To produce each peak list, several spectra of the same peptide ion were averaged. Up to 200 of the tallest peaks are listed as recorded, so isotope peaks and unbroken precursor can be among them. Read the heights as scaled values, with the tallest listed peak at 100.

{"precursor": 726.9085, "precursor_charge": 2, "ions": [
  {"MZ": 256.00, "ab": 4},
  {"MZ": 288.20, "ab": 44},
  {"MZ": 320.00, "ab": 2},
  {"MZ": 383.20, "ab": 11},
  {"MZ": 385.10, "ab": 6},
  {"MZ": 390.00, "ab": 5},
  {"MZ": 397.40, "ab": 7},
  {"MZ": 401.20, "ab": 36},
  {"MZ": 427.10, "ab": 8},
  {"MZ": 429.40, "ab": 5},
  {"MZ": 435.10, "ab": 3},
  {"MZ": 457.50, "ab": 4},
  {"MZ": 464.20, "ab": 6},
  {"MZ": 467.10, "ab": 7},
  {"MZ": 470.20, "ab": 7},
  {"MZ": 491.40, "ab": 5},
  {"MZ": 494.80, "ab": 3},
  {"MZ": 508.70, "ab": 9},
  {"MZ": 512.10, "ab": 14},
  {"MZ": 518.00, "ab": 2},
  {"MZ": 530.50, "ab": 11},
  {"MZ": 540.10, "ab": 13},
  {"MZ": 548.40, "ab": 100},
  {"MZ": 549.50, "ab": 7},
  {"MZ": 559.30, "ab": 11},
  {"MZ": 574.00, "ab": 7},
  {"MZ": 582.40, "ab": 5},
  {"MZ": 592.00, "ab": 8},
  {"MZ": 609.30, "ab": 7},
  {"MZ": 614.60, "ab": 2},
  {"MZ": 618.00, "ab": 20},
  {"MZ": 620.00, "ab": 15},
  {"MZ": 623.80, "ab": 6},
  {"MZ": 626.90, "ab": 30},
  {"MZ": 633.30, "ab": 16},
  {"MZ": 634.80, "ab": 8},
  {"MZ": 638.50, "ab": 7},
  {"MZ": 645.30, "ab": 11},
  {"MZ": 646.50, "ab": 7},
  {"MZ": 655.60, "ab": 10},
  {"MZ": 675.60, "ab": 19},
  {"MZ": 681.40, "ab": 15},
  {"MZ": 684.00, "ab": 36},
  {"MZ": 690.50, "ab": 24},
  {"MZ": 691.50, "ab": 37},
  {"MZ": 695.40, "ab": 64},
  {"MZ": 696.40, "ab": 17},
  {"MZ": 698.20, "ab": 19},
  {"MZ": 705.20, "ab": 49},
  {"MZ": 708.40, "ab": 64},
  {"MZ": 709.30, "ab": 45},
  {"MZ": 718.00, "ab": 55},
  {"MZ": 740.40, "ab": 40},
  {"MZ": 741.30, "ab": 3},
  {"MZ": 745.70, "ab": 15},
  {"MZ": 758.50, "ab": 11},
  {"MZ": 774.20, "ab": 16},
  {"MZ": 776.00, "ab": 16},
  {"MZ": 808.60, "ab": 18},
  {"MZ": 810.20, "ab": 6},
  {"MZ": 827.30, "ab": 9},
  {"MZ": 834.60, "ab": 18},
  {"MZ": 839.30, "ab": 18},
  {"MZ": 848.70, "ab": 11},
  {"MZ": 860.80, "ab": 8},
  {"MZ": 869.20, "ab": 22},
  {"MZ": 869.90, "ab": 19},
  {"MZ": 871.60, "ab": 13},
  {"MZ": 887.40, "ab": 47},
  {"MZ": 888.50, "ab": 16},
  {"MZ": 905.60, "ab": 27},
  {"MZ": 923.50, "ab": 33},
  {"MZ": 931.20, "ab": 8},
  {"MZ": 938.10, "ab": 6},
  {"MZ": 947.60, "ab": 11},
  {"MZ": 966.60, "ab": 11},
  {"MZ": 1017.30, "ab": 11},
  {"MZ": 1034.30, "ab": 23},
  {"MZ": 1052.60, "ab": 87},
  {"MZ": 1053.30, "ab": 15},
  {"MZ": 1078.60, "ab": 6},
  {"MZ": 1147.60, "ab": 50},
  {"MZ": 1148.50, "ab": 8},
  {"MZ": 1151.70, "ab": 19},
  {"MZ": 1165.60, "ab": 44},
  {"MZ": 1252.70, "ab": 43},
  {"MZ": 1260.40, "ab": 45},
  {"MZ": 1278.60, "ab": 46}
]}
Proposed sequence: SITVEDLFFLIR
Confidence: almost certain
Molecular formula: C69H109N15O19
Cleavages seen: 9 of 11
Protein's organism: Schizosaccharomyces pombe
Peaks accounted for: [(548.40, "y4"), (1052.60, "y8"), (695.40, "y5"), (718.00, "precursor-H2O²⁺"), (1147.60, "b10-H2O"), (887.40, "b8-H2O"), (1278.60, "b11"), (288.20, "y2"), (1165.60, "b10"), (1252.70, "y10"), (740.40, "b7-H2O"), (401.20, "b4 or y3"), (923.50, "y7"), (626.90, "y10²⁺"), (905.60, "b8 or y7-H2O"), (618.00, "y10-H2O²⁺"), (1151.70, "y9"), (808.60, "y6"), (696.40, "y5 M+1"), (888.50, "b8-H2O M+1"), (383.20, "b4-H2O"), (645.30, "b6"), (758.50, "b7"), (1148.50, "b10-H2O M+1"), (549.50, "y4 M+1"), (741.30, "b7-H2O M+1")]

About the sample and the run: Taxonomy: Schizosaccharomyces pombe. Precursor fragmentation: CID. Fragment masses are of low resolution, good to about 0.5 m/z.